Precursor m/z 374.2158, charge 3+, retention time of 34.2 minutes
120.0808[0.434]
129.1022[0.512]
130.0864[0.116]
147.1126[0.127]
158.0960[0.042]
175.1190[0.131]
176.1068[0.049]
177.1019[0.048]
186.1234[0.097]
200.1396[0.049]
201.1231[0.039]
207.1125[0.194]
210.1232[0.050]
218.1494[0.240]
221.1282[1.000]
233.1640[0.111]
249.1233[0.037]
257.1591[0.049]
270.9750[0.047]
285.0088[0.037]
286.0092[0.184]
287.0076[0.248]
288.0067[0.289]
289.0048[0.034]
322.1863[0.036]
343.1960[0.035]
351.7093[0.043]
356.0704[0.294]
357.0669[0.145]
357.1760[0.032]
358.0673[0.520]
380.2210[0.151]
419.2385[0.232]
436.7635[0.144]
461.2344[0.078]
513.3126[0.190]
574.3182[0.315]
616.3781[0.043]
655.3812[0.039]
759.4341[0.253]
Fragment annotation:
120.08 imm(F)
129.10 y1-H2O
130.09 y1-NH3
147.11 y1
186.12 internal GK
200.14 y2-H2O
201.12 y2-NH3
218.15 y2
221.13 a2
249.12 b2
343.20 y6-NH3++
351.71 y6++
357.18 internal LNE
380.22 y7++
436.76 y8++
461.23 y4
574.32 y5
759.43 y7
Candidates, best first:
1. TFLGKLNEAK: 99%
Formula: C51H85N13O15; Monoisotopic mass: 1119.6288 Da; Explained intensity: 55%; Source protein: RNA polymerase II-associated protein 3 (RPAP3, Q9H6T3); Location: 361-370; Observed mass: 1119.626 Da; Order taken from the database: T1-F2, N7-E8

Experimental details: Organism of origin: Homo sapiens. The digestion used trypsin. Which fragmentation method? HCD.